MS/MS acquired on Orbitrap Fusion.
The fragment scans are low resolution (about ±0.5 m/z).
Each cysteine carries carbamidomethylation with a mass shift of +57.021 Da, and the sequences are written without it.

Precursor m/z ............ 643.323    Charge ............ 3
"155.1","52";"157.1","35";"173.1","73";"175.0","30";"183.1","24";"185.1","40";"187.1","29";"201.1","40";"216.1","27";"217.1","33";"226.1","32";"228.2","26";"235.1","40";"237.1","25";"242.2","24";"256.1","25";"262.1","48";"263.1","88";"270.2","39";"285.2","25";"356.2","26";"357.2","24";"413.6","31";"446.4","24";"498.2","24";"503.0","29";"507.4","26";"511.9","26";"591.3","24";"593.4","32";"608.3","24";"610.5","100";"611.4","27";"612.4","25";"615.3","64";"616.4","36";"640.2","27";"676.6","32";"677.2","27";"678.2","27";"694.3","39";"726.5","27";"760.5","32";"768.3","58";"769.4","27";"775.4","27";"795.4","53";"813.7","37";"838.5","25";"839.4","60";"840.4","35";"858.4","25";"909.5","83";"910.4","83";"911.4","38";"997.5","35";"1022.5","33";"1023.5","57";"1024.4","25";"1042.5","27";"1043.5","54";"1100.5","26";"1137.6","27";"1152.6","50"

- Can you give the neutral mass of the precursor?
  Subtract 1.00728 from the m/z and multiply the result by 3: 1926.947 Da.

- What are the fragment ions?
  909.5: y8
615.3: y5
1023.5: y9
155.1: y1
1152.6: y10
813.7: y15++
175.0: b2
726.5: y13++
677.2: b7 or y12++
1024.4: y9 iso1
256.1: y2
285.2: b3-H2O
838.5: y7

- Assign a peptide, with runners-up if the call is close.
  SSQSSVTVENASK[Label:13C(6)15N(2)]PDFTK[Label:13C(6)15N(2)] (very high, 99%)

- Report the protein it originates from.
  Zinc finger protein 280C (ZNF280C, Q8ND82), residues 114 to 131.

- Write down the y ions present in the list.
  y1, y2, y5, y7, y8, y9, y10, y13 and y15.

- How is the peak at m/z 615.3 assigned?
  The ion observed at m/z 615.3 is y5. It represents the last 5 residues (PDFTK), charge 1+.